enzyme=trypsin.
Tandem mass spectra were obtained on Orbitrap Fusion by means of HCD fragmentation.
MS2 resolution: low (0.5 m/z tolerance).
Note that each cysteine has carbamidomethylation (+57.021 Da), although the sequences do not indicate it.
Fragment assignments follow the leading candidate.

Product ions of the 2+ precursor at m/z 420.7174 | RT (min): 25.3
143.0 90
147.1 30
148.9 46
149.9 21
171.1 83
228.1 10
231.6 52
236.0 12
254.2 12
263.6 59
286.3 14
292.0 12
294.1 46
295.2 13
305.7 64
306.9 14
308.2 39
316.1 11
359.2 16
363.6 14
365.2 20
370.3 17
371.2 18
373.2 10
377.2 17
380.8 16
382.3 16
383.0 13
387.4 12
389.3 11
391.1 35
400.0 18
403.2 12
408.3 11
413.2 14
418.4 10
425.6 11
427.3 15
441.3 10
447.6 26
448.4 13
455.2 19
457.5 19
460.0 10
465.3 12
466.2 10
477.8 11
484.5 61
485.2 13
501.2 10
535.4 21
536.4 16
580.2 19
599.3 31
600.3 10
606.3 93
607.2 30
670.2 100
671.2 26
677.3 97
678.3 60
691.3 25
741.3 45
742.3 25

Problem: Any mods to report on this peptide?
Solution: Yes - oxidation on M5.

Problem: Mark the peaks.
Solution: 670.2 = y6; 143.0 = a2; 171.1 = b2; 294.1 = y2; 741.3 = y7; 599.3 = y5; 147.1 = y1; 671.2 = y6 iso1; 742.3 = y7 iso1; 365.2 = y3; 371.2 = y7(2+); 600.3 = y5 iso1

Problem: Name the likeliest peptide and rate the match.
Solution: VAASM(ox)AFK
Certainty: 0.99

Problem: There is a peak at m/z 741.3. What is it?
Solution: The peak at m/z 741.3 belongs to y7, i.e. the last 7 residues (AASMAFK), charge 1+.

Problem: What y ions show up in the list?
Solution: y1, y2, y3, y5, y6 and y7.